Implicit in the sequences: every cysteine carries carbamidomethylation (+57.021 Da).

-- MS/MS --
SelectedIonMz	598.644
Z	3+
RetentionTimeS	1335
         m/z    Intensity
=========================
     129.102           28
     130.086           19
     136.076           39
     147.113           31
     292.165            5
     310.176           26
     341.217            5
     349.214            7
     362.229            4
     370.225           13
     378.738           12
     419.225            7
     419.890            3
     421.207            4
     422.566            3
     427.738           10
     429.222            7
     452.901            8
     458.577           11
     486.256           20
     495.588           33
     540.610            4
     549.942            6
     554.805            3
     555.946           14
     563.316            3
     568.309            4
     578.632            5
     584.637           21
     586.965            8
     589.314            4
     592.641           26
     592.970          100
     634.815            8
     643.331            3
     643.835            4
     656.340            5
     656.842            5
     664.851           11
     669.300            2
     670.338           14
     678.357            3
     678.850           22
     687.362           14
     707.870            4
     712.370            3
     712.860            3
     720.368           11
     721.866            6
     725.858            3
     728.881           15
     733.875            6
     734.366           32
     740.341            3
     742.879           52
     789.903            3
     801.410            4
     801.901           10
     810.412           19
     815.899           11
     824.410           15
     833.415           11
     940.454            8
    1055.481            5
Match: AAARRGRDSLACAQYK
Estimated confidence: secure, 99%
Calculated mass: 1792.9115 Da; Matched intensity: 60%; Bonds covered: 9 of 15; Protein match: Longitudinals lacking protein, isoforms F/I/K/T-like isoform X4 (LOC113498135, A0A7E5VZX1); Taxon: Trichoplusia ni; Observed mass: 1792.910 Da; Residues the ladder does not order: A1-R4, R5-R7, S9-L10
Interpreted peaks:
129.102	y1-18
130.086	y1-17
136.076	Imm-Y
147.113	y1
292.165	y2-18
310.176	y2
419.225	b8-17^2
421.207	y3-17
427.738	b8^2
554.805	b11-17^2
563.316	b11^2
592.641	precursor-18^3
592.970	precursor-17^3
643.331	b12^2
643.835	b12^2+i
669.300	y5
670.338	b13-17^2
678.850	b13^2
712.860	y12^2
733.875	b14-18^2
734.366	b14-17^2
740.341	y6
742.879	b14^2
815.899	b15-17^2
824.410	b15^2
940.454	y8
1055.481	y9

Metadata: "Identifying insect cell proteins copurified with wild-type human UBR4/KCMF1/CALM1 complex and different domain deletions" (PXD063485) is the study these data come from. Material from Trichoplusia ni was analysed. Experimental condition: strain: High Five cells; material: purified recombinant human UBR4/KCMF1/CALM1 complex with copurified insect proteins; extract: HisTrap affinity and size-exclusion purification. Cleaved with trypsin. Spectra from Orbitrap Exploris 480, fragmentation method HCD.